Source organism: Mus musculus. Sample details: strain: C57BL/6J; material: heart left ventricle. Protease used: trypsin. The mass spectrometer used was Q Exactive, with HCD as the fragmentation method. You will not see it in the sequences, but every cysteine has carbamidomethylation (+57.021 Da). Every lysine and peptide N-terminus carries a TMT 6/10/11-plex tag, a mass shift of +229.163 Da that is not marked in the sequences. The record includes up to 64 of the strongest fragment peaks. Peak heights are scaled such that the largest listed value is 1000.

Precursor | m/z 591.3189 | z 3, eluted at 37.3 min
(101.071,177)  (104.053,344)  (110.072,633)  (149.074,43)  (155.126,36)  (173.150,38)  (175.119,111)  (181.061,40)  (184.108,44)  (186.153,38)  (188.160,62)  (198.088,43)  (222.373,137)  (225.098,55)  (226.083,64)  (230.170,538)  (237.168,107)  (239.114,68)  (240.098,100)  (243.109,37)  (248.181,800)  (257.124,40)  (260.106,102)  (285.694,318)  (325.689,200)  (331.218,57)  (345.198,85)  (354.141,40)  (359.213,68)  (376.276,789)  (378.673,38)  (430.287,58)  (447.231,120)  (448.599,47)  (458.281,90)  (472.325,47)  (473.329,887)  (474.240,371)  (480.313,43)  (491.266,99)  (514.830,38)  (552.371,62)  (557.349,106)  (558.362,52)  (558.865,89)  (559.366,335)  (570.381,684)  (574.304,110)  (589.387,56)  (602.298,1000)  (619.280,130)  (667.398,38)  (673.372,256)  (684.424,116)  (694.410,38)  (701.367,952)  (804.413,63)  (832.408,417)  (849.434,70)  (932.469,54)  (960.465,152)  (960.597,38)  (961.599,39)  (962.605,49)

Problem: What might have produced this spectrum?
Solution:
1) EDQVMQQNPPK [0.99]

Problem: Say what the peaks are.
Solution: 101.071 (Imm-Q) | 104.053 (Imm-M) | 230.170 (whole tag) | 237.168 (y2^2) | 243.109 (int(QN)) | 257.124 (int(QQ)) | 260.106 (int(MQ)) | 285.694 (y3^2) | 331.218 (a1) | 359.213 (b1) | 376.276 (y1) | 473.329 (y2) | 474.240 (b2) | 552.371 (y3-18) | 570.381 (y3) | 574.304 (a3) | 602.298 (b3) | 667.398 (y4-17) | 673.372 (a4) | 684.424 (y4) | 701.367 (b4) | 804.413 (a5) | 832.408 (b5) | 932.469 (a6) | 960.465 (b6)

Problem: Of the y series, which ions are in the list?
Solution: y1, y2, y3 and y4.

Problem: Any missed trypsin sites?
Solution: None present.

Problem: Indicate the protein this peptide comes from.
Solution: Myosin-6 (Myh6, Q02566), residues 73 to 83 (other genes whose proteins hold it: 1).